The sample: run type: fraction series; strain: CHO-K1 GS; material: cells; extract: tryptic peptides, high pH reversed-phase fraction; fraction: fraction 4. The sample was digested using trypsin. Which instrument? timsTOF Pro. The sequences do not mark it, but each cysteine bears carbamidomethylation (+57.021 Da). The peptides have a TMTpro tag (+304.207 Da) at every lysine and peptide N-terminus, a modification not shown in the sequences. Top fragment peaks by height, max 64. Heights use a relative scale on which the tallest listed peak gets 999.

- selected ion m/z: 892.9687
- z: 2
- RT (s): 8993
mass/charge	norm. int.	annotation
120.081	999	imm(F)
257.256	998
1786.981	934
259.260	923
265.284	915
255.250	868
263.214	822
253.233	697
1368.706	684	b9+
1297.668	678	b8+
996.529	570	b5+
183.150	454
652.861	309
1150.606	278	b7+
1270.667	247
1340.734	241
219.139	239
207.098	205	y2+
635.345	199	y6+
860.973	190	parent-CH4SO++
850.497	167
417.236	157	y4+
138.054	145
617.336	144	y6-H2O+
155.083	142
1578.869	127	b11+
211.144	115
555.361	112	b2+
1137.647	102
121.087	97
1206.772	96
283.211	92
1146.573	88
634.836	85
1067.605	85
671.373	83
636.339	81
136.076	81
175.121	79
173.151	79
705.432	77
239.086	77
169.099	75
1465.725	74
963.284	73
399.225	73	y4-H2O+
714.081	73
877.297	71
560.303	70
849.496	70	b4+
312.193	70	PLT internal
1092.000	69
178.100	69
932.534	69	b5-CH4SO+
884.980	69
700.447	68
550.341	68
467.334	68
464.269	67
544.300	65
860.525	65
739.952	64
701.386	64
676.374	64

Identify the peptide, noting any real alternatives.
LHFFM[Oxidation]PGFAPLTS 0.99

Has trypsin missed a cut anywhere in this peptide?
Missed cleavages: none.